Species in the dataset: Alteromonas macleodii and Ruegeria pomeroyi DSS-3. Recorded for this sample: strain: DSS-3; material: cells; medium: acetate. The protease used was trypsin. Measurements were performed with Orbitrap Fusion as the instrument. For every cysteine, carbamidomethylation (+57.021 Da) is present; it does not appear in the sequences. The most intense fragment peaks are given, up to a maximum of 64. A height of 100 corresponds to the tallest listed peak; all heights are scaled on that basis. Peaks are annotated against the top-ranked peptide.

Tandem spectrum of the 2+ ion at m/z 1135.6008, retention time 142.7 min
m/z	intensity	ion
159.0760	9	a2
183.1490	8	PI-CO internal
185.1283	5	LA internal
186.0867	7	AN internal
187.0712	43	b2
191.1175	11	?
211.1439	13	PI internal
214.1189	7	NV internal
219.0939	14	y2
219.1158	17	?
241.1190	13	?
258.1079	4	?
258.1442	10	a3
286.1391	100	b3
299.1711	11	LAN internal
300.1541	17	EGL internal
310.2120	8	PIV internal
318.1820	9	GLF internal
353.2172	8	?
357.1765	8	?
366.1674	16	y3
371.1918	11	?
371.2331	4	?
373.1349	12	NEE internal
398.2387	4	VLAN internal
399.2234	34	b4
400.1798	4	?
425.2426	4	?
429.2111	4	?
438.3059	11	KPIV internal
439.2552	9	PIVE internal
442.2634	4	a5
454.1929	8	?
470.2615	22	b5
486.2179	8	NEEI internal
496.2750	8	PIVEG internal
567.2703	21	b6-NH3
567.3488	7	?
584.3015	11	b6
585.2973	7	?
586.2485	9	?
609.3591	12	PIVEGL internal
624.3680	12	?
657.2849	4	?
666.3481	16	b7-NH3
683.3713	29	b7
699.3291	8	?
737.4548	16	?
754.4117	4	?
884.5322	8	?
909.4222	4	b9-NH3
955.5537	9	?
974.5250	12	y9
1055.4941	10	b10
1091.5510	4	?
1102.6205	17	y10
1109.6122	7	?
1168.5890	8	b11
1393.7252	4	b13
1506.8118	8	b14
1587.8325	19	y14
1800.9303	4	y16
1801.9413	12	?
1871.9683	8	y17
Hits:
#1 DAVLANVNEEIKPIVEGLFAE, probability 0.99
Modified residues: none | Mass error: +1.3 ppm | Share of listed intensity explained: 74% | Cleavages seen: 13 of 20 | Protein: TRAP dicarboxylate transporter, DctP subunit, putative (SPO1721, Q5LSP4) | Residues: 320-340 | Precursor neutral mass: 2269.187 Da | Residues the ladder does not order: D1-A2, N8-E10, V15-L18, A20-E21